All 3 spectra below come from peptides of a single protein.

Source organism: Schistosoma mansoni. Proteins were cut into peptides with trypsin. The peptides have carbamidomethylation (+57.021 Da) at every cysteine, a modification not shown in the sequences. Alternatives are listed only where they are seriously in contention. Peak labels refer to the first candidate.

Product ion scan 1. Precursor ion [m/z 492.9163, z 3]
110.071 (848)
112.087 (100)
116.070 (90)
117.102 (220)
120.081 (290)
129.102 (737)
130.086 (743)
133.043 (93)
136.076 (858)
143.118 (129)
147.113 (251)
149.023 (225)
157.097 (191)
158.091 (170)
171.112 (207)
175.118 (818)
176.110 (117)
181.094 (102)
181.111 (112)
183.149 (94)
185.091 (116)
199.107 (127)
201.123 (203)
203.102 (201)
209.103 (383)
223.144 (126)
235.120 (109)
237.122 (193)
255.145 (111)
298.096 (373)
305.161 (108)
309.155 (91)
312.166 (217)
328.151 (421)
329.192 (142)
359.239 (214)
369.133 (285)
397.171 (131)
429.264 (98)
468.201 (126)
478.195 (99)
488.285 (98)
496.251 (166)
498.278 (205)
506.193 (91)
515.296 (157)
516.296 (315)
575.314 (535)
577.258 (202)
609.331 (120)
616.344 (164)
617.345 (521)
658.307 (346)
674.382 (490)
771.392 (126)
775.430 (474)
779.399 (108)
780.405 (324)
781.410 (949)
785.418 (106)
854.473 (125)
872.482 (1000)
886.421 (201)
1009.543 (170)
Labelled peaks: 175.118 = y1 +R; 359.239 = y3 +AL; 488.285 = y4 +E; 575.314 = y5 +S; 674.382 = y6 +V; 775.430 = y7 +T; 872.482 = y8 +P; 1009.543 = y9 +H; 468.201 = b4; 158.091 = y1-NH3; 854.473 = y8-H2O; 369.133 = internal-CHA; 506.193 = internal-CHAH; 110.071 = Imm-H; 112.087 = Imm-R-NH3; 133.043 = Imm-C(cam)
Top candidate: VCHAHPTVSEALR
How sure: 99%

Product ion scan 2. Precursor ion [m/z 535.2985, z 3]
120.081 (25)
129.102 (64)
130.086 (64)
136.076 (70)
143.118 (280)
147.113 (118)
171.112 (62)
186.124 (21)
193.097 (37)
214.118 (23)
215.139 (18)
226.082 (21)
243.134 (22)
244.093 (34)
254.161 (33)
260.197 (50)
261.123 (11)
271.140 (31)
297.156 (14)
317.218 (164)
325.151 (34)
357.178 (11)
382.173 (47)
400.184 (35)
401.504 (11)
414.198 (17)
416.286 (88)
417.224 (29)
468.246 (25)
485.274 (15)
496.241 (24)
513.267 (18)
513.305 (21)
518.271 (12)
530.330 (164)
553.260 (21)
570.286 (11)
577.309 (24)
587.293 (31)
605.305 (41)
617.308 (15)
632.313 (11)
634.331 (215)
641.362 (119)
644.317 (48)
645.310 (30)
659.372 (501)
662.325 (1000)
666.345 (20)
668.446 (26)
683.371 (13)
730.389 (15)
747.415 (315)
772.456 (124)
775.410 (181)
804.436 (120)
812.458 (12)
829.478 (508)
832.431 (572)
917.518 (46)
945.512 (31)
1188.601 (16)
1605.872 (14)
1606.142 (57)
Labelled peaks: 147.113 = y1 +K; 260.197 = y2 +I; 317.218 = y3 +G; 416.286 = y4 +V; 530.330 = y5 +N; 659.372 = y6 +E; 772.456 = y7 +L; 829.478 = y8 +G; 254.161 = b2 +RP; 417.224 = b3 +Y; 518.271 = b4 +T; 605.305 = b5 +S; 662.325 = b6 +G; 775.410 = b7 +L; 832.431 = b8 +G; 945.512 = b9 +L; 1188.601 = b11 +EN; 129.102 = y1-H2O; 130.086 = y1-NH3; 513.305 = y5-NH3; 641.362 = y6-H2O; 812.458 = y8-NH3; 587.293 = b5-H2O; 644.317 = b6-H2O; 577.309 = a5; 634.331 = a6; 747.415 = a7; 804.436 = a8; 917.518 = a9; 143.118 = internal-GL-CO; 171.112 = internal-GL; 186.124 = internal-NV-CO; 214.118 = internal-NV; 215.139 = internal-LE-CO; 226.082 = internal-EN-H2O; 243.134 = internal-LE; 244.093 = internal-EN; 261.123 = internal-PY; 271.140 = internal-NVG; 357.178 = internal-LEN; 400.184 = internal-ENVG; 414.198 = internal-GLEN; 136.076 = Imm-Y
Top candidate: RPYTSGLGLENVGIK
How sure: 99%

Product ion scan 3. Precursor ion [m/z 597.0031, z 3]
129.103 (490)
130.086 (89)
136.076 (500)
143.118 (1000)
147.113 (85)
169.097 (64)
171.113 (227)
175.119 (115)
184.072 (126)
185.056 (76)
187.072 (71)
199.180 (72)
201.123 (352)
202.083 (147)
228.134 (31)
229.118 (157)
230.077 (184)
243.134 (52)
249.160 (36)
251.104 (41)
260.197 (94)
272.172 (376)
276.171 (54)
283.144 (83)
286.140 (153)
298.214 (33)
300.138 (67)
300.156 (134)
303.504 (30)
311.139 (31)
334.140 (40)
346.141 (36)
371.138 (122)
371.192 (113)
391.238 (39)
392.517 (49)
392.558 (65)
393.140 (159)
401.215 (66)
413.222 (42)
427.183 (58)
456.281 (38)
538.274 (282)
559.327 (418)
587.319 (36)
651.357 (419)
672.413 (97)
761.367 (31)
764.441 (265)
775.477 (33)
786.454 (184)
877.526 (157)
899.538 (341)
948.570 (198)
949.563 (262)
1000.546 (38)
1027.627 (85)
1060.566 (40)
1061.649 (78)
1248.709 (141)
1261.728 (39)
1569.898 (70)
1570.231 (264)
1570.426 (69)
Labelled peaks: 147.113 = y1 +K; 260.197 = y2 +L; 391.238 = y3 +M; 559.327 = y5 +PA; 672.413 = y6 +L; 786.454 = y7 +N; 899.538 = y8 +L; 1027.627 = y9 +K; 1261.728 = y11 +SF; 171.113 = b2 +GI; 286.140 = b3 +D; 129.103 = y1-H2O; 130.086 = y1-NH3; 143.118 = a2; 300.138 = internal-PAM; 413.222 = internal-LPAM
Top candidate: GIDIESFKLNLPAMLK
How sure: 99%

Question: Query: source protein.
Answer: Dihydrolipoyl dehydrogenase (G4VCN8).

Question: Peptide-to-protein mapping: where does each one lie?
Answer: GIDIESFKLNLPAMLK (98-113), RPYTSGLGLENVGIK (303-317), VCHAHPTVSEALR (470-482).

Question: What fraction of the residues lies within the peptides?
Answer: 9% of the protein: 44 of 497 residues.